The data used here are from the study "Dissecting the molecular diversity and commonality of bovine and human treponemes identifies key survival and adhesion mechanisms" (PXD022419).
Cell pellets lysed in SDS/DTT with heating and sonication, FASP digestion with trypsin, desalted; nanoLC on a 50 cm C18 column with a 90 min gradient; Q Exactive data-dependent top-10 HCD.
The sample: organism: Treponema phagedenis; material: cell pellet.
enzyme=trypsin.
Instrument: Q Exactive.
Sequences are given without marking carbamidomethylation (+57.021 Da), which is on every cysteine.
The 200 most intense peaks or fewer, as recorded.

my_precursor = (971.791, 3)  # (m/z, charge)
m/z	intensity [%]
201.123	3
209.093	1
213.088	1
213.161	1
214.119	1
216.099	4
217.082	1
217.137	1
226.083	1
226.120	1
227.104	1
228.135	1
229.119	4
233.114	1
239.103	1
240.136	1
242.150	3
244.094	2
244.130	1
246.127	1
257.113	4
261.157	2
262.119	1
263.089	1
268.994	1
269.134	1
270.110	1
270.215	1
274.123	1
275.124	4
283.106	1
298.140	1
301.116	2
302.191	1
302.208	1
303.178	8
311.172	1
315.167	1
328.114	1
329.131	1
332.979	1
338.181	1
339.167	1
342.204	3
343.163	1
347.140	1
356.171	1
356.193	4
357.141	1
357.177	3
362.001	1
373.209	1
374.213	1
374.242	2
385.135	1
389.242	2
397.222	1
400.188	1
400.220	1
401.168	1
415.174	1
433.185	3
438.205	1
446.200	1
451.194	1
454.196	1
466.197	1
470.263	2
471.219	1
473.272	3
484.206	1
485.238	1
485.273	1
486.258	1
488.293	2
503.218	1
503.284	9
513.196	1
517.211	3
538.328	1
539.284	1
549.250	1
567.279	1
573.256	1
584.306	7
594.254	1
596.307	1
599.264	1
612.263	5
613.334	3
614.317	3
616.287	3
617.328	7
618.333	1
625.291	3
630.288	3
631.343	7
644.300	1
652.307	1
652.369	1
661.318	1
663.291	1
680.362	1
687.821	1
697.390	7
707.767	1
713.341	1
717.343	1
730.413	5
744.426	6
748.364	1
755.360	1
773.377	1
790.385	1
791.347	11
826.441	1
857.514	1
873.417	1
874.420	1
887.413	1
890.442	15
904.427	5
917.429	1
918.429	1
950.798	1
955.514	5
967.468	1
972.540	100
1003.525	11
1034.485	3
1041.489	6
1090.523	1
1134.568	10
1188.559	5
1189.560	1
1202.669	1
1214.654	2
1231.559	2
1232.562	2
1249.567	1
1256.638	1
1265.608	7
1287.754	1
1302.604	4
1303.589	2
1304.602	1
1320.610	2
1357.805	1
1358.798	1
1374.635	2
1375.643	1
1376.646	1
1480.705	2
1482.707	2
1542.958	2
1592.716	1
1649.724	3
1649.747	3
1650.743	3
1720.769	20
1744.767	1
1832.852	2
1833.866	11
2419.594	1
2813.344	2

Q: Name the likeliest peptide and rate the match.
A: VGEDTASLNFNTAISQMMICINELNK (0.90)

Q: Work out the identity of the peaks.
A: {"890.442": "y7", "1003.525": "y8", "1134.568": "y9", "503.284": "y4", "617.328": "y5", "1265.608": "y10", "730.413": "y6", "1302.604": "b13-18", "357.177": "internal INE", "517.211": "internal CINE", "1034.485": "b10", "1480.705": "y12", "470.263": "internal INEL", "261.157": "y2", "1320.610": "b13", "1232.562": "b12-18+i", "1231.559": "b12-18", "374.242": "y3", "1303.589": "b13-17", "873.417": "y7-17", "339.167": "internal INE-18", "887.413": "b9", "401.168": "b4", "773.377": "b8", "486.258": "y4-17", "485.273": "y4-18", "373.209": "internal TASL", "1249.567": "b12", "347.140": "internal SQM", "471.219": "internal NELN", "1304.602": "b13-17+i", "755.360": "b8-18", "484.206": "b5-18", "315.167": "internal SLN", "573.256": "b6", "874.420": "y7-17+i", "400.220": "internal NTAI", "329.131": "internal SQM-18", "244.130": "y2-17", "618.333": "y5+i"}